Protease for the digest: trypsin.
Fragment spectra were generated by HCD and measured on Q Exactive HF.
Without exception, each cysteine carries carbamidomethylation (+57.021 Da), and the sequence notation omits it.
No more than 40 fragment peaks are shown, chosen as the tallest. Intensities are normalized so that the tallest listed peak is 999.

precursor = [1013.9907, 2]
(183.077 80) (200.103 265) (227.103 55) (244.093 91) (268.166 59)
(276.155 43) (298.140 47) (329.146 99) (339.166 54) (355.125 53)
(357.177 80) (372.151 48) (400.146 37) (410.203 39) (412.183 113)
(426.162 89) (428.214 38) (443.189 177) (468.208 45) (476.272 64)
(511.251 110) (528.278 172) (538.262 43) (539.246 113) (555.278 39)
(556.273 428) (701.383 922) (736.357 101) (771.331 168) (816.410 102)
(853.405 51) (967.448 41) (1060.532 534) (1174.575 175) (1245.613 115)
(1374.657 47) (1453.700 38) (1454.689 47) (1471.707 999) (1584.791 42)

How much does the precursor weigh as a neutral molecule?
2025.967 Da, from (m/z − 1.00728) × 2.

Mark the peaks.
  276.155 y2 +EK
  476.272 y4 +SL
  701.383 y6 +PQ
  816.410 y7 +D
  1060.532 y9 +PF
  1174.575 y10 +N
  1245.613 y11 +A
  1374.657 y12 +E
  1471.707 y13 +P
  736.357 y13^2
  1584.791 y14 +L
  200.103 b2 +AQ
  329.146 b3 +E
  443.189 b4 +N
  556.273 b5 +L
  853.405 b8 +PEA
  967.448 b9 +N
  1453.700 y13-H2O
  1454.689 y13-NH3
  183.077 b2-NH3
  426.162 b4-NH3
  538.262 b5-H2O
  539.246 b5-NH3
  528.278 a5
  227.103 internal PE
  244.093 internal EN
  298.140 internal PEA
  339.166 internal ENL-H2O
  357.177 internal ENL
  372.151 internal QEN
  412.183 internal PEAN
  555.278 internal PQSLE

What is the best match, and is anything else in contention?
AQENLPEANPFDPQSLEK - 0.99

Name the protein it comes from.
Heterodisulfide reductase subunit B (hdrB, Q55771), residues 167 to 184.

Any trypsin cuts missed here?
No site was missed.

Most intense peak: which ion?
m/z 1471.707 is y13: the last 13 residues (PEANPFDPQSLEK), charge 1+.

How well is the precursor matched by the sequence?
m/z calculated: 1013.9895. Resulting error: +1.2 ppm.